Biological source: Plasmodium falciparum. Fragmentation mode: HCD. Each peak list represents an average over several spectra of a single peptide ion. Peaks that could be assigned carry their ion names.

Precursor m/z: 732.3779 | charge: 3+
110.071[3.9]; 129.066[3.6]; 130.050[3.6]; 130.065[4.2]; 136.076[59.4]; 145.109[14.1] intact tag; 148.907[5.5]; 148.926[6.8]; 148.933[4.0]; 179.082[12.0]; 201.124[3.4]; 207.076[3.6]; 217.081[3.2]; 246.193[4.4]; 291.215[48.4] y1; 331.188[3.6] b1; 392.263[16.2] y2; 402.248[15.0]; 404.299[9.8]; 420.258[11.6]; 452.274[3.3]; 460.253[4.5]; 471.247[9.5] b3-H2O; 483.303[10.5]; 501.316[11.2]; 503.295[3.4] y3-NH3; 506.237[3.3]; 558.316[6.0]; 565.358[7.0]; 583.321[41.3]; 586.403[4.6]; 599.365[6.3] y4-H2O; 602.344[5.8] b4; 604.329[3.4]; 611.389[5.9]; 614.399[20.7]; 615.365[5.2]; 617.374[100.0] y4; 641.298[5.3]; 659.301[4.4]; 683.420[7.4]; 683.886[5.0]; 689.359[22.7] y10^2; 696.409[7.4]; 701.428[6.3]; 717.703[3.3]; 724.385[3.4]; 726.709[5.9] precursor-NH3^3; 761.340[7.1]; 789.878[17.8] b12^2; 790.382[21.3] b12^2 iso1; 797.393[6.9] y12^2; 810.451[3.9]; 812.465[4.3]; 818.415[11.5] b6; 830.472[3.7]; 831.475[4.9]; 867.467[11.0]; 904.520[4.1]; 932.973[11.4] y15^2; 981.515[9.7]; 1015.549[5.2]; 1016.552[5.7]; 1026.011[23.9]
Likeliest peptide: (+144.10)-WGTLTDC(+57.02)VVMRDPQTK(+144.10)
Assignment confidence: probable, 90%
Mods: an iTRAQ 4-plex tag on the N-terminus, carbamidomethylation on C7 and an iTRAQ 4-plex tag on K16
Matched intensity: 43%